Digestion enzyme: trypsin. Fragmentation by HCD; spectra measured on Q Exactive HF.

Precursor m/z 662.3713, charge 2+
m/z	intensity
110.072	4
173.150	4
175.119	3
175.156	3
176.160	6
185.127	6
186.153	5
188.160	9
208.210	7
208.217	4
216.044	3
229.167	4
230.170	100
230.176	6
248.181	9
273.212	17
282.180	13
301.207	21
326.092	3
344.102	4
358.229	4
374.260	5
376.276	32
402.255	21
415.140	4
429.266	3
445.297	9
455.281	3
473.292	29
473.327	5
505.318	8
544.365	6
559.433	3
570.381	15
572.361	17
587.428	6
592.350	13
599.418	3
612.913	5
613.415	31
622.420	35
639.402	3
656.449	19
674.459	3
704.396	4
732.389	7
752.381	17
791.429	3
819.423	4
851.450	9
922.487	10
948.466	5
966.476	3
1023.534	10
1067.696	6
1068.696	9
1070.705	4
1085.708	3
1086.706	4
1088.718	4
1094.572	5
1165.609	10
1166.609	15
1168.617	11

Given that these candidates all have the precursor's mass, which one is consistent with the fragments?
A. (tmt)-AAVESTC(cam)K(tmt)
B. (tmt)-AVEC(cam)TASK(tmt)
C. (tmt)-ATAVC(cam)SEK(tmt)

Answer: C

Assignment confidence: confident
What each peak is: y1 +K(tmt) at 376.276 | y2 +E at 505.318 | y3 +S at 592.350 | y4 +C(cam) at 752.381 | y5 +V at 851.450 | y6 +A at 922.487 | y7 +T at 1023.534 | b1 +(tmt)-A at 301.207 | b2 +T at 402.255 | b3 +A at 473.292 | b4 +V at 572.361 | b5 +C(cam) at 732.389 | b6 +S at 819.423 | b7 +E at 948.466 | b3-H2O at 455.281 | a1 at 273.212 | a2 at 374.260 | a3 at 445.297 | a4 at 544.365 | a5 at 704.396 | a6 at 791.429 | tag ion at 230.170